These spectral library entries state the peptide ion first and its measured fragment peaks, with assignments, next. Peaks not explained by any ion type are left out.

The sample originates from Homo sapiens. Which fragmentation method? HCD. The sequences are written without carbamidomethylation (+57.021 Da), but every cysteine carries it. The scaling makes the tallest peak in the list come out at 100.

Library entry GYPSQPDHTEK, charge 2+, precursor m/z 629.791
x=110.072 | height=2 | id=H immonium
x=136.077 | height=16 | id=Y immonium
x=147.114 | height=3 | id=y_1
x=157.098 | height=4 | id=int(PS-CO)
x=167.083 | height=2 | id=int(PS-H2O)
x=185.093 | height=6 | id=int(PS)
x=193.098 | height=36 | id=a_2
x=216.099 | height=2 | id=int(SQ)
x=221.093 | height=2 | id=b_2
x=295.142 | height=17 | id=int(PSQ-H2O)
x=313.152 | height=12 | id=int(PSQ)
x=377.204 | height=3 | id=y_3
x=419.194 | height=9 | id=y_7-NH3(2+)
x=510.743 | height=17 | id=y_9-H2O(2+)
x=514.267 | height=12 | id=y_4
x=519.749 | height=100 | id=y_9(2+)
x=708.336 | height=4 | id=y_6-H2O
x=726.346 | height=53 | id=y_6
x=837.384 | height=5 | id=y_7-NH3
x=941.440 | height=22 | id=y_8
x=1020.490 | height=4 | id=y_9-H2O
x=1038.494 | height=32 | id=y_9
Probability correct: 99%

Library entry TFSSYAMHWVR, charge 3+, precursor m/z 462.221
x=104.053 | height=3 | id=M immonium
x=110.072 | height=16 | id=H immonium
x=120.081 | height=46 | id=F immonium
x=136.076 | height=49 | id=Y immonium
x=147.076 | height=7 | id=int(SS-CO)
x=159.092 | height=3 | id=W immonium
x=175.071 | height=5 | id=int(SS)
x=175.119 | height=16 | id=y_1
x=207.113 | height=7 | id=int(FS-CO)
x=221.128 | height=100 | id=a_2
x=223.108 | height=8 | id=int(SY-CO)
x=235.108 | height=4 | id=int(FS)
x=249.123 | height=9 | id=b_2
x=251.102 | height=4 | id=int(SY)
x=269.106 | height=2 | id=int(MH)
x=274.187 | height=8 | id=y_2
x=299.166 | height=12 | id=y_4(2+)
x=304.129 | height=3 | id=int(FSS-H2O)
x=320.124 | height=12 | id=int(SSY-H2O)
x=322.140 | height=4 | id=int(FSS)
x=338.135 | height=8 | id=int(SSY)
x=340.143 | height=2 | id=int(AMH)
x=364.687 | height=4 | id=y_5(2+)
x=400.205 | height=7 | id=y_6(2+)
x=409.171 | height=6 | id=int(SSYA)
x=460.267 | height=23 | id=y_3
x=481.737 | height=14 | id=y_7(2+)
x=525.254 | height=8 | id=y_8(2+)
x=559.764 | height=2 | id=y_9-H2O(2+)
x=568.769 | height=15 | id=y_9(2+)
x=597.326 | height=30 | id=y_4
x=728.366 | height=21 | id=y_5
x=799.403 | height=27 | id=y_6
x=962.464 | height=9 | id=y_7
x=1049.499 | height=3 | id=y_8
Probability correct: 99%

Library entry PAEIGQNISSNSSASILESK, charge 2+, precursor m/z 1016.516
x=141.102 | height=8 | id=a_2
x=147.113 | height=5 | id=y_1
x=169.098 | height=29 | id=b_2
x=234.145 | height=28 | id=y_2
x=298.140 | height=100 | id=b_3
x=345.175 | height=9 | id=y_3-H2O
x=363.187 | height=16 | id=y_3
x=383.230 | height=9 | id=a_4
x=411.229 | height=11 | id=b_4
x=476.271 | height=47 | id=y_4
x=596.305 | height=9 | id=b_6
x=676.389 | height=11 | id=y_6
x=823.438 | height=15 | id=b_8
x=1209.591 | height=58 | id=y_12
x=1436.727 | height=13 | id=y_14
x=1621.786 | height=15 | id=y_16
Probability correct: 99%

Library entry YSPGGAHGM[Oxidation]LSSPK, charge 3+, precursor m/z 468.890
x=110.072 | height=13 | id=H immonium
x=127.087 | height=4 | id=int(PG-CO)
x=129.102 | height=12 | id=y_1-H2O
x=130.086 | height=4 | id=y_1-NH3
x=136.076 | height=100 | id=Y immonium
x=147.113 | height=10 | id=y_1
x=155.081 | height=6 | id=int(PG)
x=157.097 | height=5 | id=y_3-H2O(2+)
x=212.103 | height=10 | id=int(PGG)
x=223.108 | height=68 | id=a_2
x=226.155 | height=13 | id=y_2-H2O
x=244.165 | height=46 | id=y_2
x=251.103 | height=18 | id=b_2
x=283.140 | height=10 | id=int(PGGA)
x=323.145 | height=4 | id=int(GGAH)
x=331.197 | height=11 | id=y_3
x=385.525 | height=41 | id=y_12(3+)
x=404.721 | height=8 | id=y_8-CH4SO(2+)
x=418.229 | height=7 | id=y_4
x=420.198 | height=11 | id=int(PGGAH)
x=436.718 | height=11 | id=y_8(2+)
x=477.220 | height=4 | id=int(PGGAHG)
x=497.258 | height=22 | id=y_11-CH4SO(2+)
x=500.748 | height=7 | id=y_10(2+)
x=529.258 | height=35 | id=y_11(2+)
x=531.314 | height=7 | id=y_5
x=545.785 | height=45 | id=y_12-CH4SO(2+)
x=568.779 | height=5 | id=y_12-H2O(2+)
x=577.784 | height=44 | id=y_12(2+)
x=589.299 | height=5 | id=y_13-CH4SO(2+)
x=614.352 | height=4 | id=y_6-CH4SO
x=621.301 | height=7 | id=y_13(2+)
x=671.372 | height=17 | id=y_7-CH4SO
x=735.370 | height=15 | id=y_7
x=872.430 | height=7 | id=y_8
x=993.513 | height=4 | id=y_11-CH4SO
Probability correct: 99%

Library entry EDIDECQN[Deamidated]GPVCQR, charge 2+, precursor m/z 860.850
x=133.043 | height=4 | id=C(cam) immonium
x=175.119 | height=19 | id=y_1
x=201.123 | height=5 | id=int(DI-CO)
x=217.082 | height=10 | id=a_2
x=227.066 | height=14 | id=b_2-H2O
x=229.118 | height=9 | id=int(DI)
x=244.093 | height=3 | id=int(QN[Deamidated])
x=245.077 | height=43 | id=b_2
x=272.070 | height=5 | id=int(EC-H2O)
x=286.151 | height=3 | id=y_2-NH3
x=289.097 | height=9 | id=int(CQ)
x=290.081 | height=4 | id=int(EC)
x=303.178 | height=9 | id=y_2
x=330.167 | height=3 | id=a_3
x=340.150 | height=9 | id=b_3-H2O
x=344.146 | height=2 | id=int(DID)
x=358.161 | height=9 | id=b_3
x=387.097 | height=3 | id=int(DEC-H2O)
x=405.107 | height=6 | id=int(DEC)
x=446.181 | height=7 | id=y_3-NH3
x=455.177 | height=13 | id=b_4-H2O
x=463.208 | height=43 | id=y_3
x=473.188 | height=7 | id=b_4
x=533.165 | height=3 | id=int(DECQ)
x=562.277 | height=2 | id=y_4
x=584.219 | height=3 | id=b_5-H2O
x=602.231 | height=3 | id=b_5
x=642.303 | height=4 | id=y_5-NH3
x=659.330 | height=25 | id=y_5
x=699.328 | height=4 | id=y_6-NH3
x=716.351 | height=100 | id=y_6
x=814.349 | height=4 | id=y_7-NH3
x=831.378 | height=44 | id=y_7
x=942.411 | height=7 | id=y_8-NH3
x=959.436 | height=17 | id=y_8
x=1102.437 | height=4 | id=y_9-NH3
x=1119.467 | height=21 | id=y_9
x=1230.499 | height=2 | id=y_10-H2O
x=1248.509 | height=9 | id=y_10
x=1363.540 | height=14 | id=y_11
Probability correct: 99%